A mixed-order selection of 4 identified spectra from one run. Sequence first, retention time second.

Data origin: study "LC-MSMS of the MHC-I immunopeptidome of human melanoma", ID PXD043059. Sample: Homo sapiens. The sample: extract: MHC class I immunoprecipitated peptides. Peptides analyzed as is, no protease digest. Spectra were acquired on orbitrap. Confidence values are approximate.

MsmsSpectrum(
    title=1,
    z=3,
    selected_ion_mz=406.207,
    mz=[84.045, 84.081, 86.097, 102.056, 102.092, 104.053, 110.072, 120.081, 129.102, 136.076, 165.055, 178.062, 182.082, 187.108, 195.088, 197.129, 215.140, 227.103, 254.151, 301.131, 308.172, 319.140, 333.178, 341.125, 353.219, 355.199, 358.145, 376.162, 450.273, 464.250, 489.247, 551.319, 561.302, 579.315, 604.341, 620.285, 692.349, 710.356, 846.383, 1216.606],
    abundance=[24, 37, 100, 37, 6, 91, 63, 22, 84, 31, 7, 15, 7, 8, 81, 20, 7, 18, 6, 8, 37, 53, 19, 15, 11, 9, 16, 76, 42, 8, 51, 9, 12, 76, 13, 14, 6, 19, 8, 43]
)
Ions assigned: y_1 +Y = 182.082, y_2 +H = 319.140, y_3 +G = 376.162, y_4 +I = 489.247, y_5 +M = 620.285, y_7 +PE = 846.383, y_2-H2O = 301.131, b_3-H2O = 353.219, b_4-H2O = 450.273, b_5-H2O = 579.315, b_6-H2O = 710.356, a_1 = 102.056, a_2 = 215.140, parent = 1216.606, GH internal = 195.088, PE internal = 227.103, IGH internal = 308.172, KPE internal = 355.199, PEM internal = 358.145, imm(E-H2O) = 84.045, imm(K-NH3) = 84.081, imm(L/I) = 86.097, imm(M) = 104.053, imm(H) = 110.072, imm(Y) = 136.076
Leading candidate: EIKPEMIGHY [0.99]
Elution time: 56.4 minutes

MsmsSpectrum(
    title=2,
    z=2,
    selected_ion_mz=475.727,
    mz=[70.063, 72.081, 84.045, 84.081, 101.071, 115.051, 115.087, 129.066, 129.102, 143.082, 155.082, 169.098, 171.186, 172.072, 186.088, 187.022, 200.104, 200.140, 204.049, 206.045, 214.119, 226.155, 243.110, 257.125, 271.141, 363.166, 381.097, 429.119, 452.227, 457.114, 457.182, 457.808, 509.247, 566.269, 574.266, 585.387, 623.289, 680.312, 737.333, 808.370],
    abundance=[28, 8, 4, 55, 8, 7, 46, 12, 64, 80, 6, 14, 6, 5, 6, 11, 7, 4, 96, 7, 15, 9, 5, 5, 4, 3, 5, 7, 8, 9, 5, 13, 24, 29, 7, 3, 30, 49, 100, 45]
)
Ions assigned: y_4 = 452.227, y_5 +G = 509.247, y_6 +G = 566.269, y_7 +G = 623.289, y_8 +G = 680.312, y_9 +G = 737.333, y_10 +A = 808.370, b_2 +AA = 143.082, b_3 +A = 214.119, b_4 +G = 271.141, a_2 = 115.087, AG-CO internal = 101.071, GG internal = 115.051, AG internal = 129.066, GGG internal = 172.072, AGG internal = 186.088, AAG internal = 200.104, AGGG internal = 243.110, AAGG internal = 257.125
Leading candidate: AAAGGGGGGGRY [0.99]
Elution time: 17.4 minutes

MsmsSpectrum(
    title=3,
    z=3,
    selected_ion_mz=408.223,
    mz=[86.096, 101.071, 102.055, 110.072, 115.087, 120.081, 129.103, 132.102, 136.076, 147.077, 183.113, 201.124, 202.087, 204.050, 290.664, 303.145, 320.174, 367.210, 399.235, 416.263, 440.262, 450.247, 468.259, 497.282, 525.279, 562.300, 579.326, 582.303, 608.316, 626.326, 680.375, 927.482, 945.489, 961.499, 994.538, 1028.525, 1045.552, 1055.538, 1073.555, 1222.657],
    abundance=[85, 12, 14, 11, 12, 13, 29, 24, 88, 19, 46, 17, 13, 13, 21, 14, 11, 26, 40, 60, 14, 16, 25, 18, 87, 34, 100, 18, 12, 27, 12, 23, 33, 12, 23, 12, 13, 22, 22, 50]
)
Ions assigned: y_1 +L = 132.102, y_3 +RQ = 416.263, y_4 +Y = 579.326, y_5 +T = 680.375, y_8 +RTG = 994.538, y_3-NH3 = 399.235, y_4-NH3 = 562.300, b_3-H2O = 367.210, b_4-H2O = 468.259, b_5-H2O = 525.279, b_6-H2O = 626.326, b_8-H2O = 945.489, b_9-H2O = 1073.555, a_1 = 102.055, a_2 = 201.124, parent = 1222.657, YR internal = 320.174, imm(L/I) = 86.096, imm(Q) = 101.071, imm(Y) = 136.076
Leading candidate: EVRTGTYRQL [0.99]
Elution time: 37.7 minutes

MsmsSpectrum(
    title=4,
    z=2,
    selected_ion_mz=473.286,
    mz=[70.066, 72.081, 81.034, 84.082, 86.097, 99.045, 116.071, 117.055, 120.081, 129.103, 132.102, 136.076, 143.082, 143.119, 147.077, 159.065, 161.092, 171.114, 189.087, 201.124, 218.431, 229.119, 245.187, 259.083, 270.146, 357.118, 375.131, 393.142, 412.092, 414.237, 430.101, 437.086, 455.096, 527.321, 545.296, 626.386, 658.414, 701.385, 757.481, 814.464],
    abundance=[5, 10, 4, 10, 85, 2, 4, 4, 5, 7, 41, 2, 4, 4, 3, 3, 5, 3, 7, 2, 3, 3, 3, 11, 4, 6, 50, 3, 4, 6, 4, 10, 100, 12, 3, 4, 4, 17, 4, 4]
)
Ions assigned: y_1 +L = 132.102, y_2 +L = 245.187, y_6 = 658.414, y_7 +V = 757.481, b_2 +ST = 189.087, b_5 +VKE = 545.296, b_7 +VG = 701.385, b_8 +L = 814.464, b_3-H2O = 270.146, a_2 = 161.092, GL-CO internal = 143.119, GL internal = 171.114, TV internal = 201.124, EV internal = 229.119, KEVG internal = 414.237, imm(V) = 72.081, imm(K-NH3) = 84.082, imm(L/I) = 86.097
Leading candidate: STVKEVGLL [0.99]
Elution time: 63.5 minutes